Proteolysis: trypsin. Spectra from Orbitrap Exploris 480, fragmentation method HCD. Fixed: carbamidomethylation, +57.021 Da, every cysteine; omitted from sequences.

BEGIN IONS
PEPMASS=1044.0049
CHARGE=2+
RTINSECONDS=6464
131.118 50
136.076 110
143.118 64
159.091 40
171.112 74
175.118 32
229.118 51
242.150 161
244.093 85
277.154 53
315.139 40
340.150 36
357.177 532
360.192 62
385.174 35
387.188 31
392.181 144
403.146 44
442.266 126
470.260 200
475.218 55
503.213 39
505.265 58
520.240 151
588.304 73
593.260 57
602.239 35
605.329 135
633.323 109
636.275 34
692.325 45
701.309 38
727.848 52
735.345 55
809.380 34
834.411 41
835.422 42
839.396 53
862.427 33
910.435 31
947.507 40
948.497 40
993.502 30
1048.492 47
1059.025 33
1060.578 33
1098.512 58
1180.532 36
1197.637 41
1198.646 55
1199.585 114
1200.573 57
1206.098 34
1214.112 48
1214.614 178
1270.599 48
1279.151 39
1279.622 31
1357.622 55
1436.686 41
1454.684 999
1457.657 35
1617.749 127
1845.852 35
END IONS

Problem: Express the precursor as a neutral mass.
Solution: Mass (neutral) 2085.995 Da, computed as (m/z − 1.00728) × 2.

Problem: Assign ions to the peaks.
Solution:
ion	m/z
Imm-Y	136.08
int DL	229.12
b2+	242.15
int QD	244.09
int LY	277.15
b3-NH3+	340.15
b3+	357.18
int DLY	392.18
a4+	442.27
b4+	470.26
int QDLY	520.24
y5+	593.26
a5+	605.33
b5+	633.32
y6+	692.33
y14++	727.85
y15++	809.38
y7+	839.40
y8+	910.44
y10+	1098.51
y12+	1270.60
y13+	1357.62
y14-H2O+	1436.69
y14+	1454.68
y15+	1617.75
y17+	1845.85

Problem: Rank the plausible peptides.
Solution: LQDLYPSATSTAFVADMEK
Reliability: 99%
Other possibilities: n/a
Likely also present: AVTDADGAPTLMTGTGQDQVHLLVVCTAER (3+), giving b2+ 171.11, y1+ 175.12, b4+ 387.19, y5+ 636.28, b8+ 701.31, y6+ 735.35, y7+ 834.41, y9+ 1060.58, y10+ 1197.64